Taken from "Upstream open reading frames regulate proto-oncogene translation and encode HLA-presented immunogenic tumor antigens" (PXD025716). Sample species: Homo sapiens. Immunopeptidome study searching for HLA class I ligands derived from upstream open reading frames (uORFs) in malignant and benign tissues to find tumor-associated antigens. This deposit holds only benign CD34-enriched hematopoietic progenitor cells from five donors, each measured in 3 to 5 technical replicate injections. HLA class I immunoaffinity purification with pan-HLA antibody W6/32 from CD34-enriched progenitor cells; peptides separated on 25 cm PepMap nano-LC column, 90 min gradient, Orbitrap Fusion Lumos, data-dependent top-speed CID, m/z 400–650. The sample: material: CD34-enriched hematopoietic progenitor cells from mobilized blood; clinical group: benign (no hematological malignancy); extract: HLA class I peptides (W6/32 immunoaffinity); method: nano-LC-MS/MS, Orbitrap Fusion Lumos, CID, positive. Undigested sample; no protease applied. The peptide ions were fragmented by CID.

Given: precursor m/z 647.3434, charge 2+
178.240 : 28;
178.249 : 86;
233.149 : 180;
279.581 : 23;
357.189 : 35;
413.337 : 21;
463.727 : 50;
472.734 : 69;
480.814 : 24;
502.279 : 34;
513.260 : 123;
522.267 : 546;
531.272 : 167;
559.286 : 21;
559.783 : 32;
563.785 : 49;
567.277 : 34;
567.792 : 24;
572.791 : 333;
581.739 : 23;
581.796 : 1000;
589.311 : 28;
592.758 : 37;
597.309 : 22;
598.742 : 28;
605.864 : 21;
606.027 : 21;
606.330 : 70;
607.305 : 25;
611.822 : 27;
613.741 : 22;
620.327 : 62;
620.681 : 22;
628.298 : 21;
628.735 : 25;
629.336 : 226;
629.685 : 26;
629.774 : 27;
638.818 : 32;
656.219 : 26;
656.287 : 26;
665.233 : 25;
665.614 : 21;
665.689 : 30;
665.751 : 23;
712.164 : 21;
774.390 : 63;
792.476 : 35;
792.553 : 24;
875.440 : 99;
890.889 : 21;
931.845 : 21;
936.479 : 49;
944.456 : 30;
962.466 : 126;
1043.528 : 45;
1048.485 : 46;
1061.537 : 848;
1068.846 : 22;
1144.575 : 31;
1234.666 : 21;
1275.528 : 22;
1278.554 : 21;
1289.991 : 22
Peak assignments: 233.149 [y2+ +TL], 502.279 [b4+], 589.311 [b5+ +S], 774.390 [b7+ +GQ], 875.440 [b8+ +T], 962.466 [b9+ +S], 1061.537 [b10+ +V], 531.272 [b10++], 581.796 [b11++ +T], 944.456 [b9-H2O+], 472.734 [b9-H2O++], 1043.528 [b10-H2O+], 522.267 [b10-H2O++], 1144.575 [b11-H2O+], 572.791 [b11-H2O++]
ID: RPFTSGQTSVTL [very high, 99%]
PTMs: none | Monoisotopic mass: 1292.6725 Da | Precursor error: -0.2 ppm | Explained intensity: 67% | Backbone bonds with an ion: 7 of 11 | Protein's organism: Homo sapiens